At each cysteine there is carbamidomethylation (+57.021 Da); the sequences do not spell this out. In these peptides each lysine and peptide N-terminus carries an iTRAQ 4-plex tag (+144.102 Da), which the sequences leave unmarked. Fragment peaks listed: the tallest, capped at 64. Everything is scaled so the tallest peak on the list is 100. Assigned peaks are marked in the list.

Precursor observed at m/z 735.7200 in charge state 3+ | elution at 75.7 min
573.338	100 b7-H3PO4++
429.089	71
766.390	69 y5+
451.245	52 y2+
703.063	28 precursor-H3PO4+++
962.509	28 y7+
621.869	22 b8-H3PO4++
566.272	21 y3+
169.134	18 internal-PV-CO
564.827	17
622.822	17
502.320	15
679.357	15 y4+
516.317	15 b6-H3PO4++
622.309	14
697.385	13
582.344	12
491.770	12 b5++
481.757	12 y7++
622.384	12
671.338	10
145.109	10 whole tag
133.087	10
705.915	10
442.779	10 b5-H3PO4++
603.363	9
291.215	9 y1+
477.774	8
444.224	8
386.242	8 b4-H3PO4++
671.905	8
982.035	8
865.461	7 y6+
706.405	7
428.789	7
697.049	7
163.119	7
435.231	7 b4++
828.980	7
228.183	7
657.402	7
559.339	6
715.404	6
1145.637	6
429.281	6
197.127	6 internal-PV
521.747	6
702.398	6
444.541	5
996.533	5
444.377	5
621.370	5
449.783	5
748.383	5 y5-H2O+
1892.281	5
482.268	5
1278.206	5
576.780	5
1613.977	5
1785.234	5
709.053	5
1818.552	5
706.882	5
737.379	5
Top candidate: RKS[Phospho]ELFNPVSLDCK 0.99
Modifications: phosphorylation on S3 | Chemical formula: C85[13C]9H158N24[15N]3O29PS | Cleavages seen: 9 of 13 | Protein match: DNA-directed RNA polymerase II subunit GRINL1A (POLR2M, P0CAP2)

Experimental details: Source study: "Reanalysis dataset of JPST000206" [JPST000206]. The sample derives from Homo sapiens. Quantitative phosphoproteomics comparing a metastatic clone of the colorectal cancer cell line HCT116 with its non-metastatic parent clone. Sample conditions: strain: HCT116; material: cells; extract: IMAC phosphopeptide enrichment; itraq mix: metastatic clone (116, 117) and non-metastatic parent clone (114, 115). Peptides were generated by digestion with trypsin. Measured on LTQ Orbitrap Velos.